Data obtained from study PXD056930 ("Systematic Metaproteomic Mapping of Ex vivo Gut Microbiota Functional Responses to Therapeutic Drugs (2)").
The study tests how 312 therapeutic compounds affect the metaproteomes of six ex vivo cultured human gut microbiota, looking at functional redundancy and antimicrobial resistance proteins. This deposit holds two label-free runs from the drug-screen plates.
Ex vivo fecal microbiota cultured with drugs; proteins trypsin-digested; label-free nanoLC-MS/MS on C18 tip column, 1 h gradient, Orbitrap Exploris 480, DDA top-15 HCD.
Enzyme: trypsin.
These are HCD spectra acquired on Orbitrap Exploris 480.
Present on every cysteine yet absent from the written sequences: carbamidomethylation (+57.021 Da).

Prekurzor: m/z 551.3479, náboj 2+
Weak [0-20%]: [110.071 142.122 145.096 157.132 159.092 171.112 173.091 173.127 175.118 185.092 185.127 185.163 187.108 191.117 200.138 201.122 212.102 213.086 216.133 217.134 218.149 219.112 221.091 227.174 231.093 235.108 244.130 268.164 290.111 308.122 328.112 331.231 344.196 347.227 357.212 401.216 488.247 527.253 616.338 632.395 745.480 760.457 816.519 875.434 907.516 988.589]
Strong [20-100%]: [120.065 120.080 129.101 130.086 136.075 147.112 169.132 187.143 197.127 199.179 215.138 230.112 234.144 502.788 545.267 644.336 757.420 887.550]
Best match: LTAAITTVLAK
Assignment confidence: confident
Mods: none
Backbone bonds with an ion: 8 of 10
Measured neutral mass: 1100.681 Da
Cleavage: one end was not made by the enzyme
Stretches of unproven order: T6-V8
Assigned peaks: 129.101 y1-H2O | 130.086 y1-NH3 | 147.112 y1 | 187.143 a2 | 197.127 b2-H2O | 200.138 y2-H2O | 201.122 y2-NH3 | 215.138 b2 | 218.149 y2 | 268.164 b3-H2O | 331.231 y3 | 357.212 b4 | 632.395 y6 | 745.480 y7 | 816.519 y8 | 887.550 y9 | 988.589 y10